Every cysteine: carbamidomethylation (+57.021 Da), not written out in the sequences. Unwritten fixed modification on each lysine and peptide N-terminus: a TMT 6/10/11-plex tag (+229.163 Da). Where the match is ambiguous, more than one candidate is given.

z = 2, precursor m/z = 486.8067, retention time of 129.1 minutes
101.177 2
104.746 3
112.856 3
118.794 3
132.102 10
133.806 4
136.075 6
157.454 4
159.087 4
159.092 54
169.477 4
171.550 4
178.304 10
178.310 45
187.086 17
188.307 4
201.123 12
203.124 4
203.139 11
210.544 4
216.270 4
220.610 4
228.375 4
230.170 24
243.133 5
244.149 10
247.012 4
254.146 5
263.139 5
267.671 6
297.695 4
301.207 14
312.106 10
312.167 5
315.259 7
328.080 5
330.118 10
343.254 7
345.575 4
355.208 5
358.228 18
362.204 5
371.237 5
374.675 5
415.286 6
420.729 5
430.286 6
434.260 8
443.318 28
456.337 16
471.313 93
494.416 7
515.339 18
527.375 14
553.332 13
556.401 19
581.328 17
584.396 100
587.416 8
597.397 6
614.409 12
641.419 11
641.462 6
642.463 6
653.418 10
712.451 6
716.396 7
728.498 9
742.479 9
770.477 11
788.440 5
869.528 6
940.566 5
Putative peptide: AGLLWAL (0.98)
Chemical formula: C45[13C]4H78N9[15N]O10 | Monoisotopic mass: 971.6007 Da | Explained intensity: 46% | Bond coverage: 6 of 6 | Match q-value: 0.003 | Species: Mus musculus | Neutral mass: 971.599 Da | Peptide ends: one end was not made by the enzyme
Annotation:
- y1 +L, 132.102
- y2 +A, 203.139
- b1 +A, 301.207
- b2 +G, 358.228
- b3 +L, 471.313
- b4 +L, 584.396
- b5 +W, 770.477
- a3, 443.318
- a4, 556.401
- a5, 742.479
- W immonium, 159.092
- cleaved tag, 230.170

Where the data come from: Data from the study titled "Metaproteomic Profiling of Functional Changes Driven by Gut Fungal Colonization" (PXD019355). Sampled organism(s): Mus musculus. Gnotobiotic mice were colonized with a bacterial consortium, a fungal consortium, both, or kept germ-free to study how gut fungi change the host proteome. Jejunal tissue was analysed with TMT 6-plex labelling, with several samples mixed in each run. The sample: material: jejunal tissue. Enzyme: trypsin. The instrument in this experiment was Orbitrap Fusion Lumos; ions were fragmented by HCD.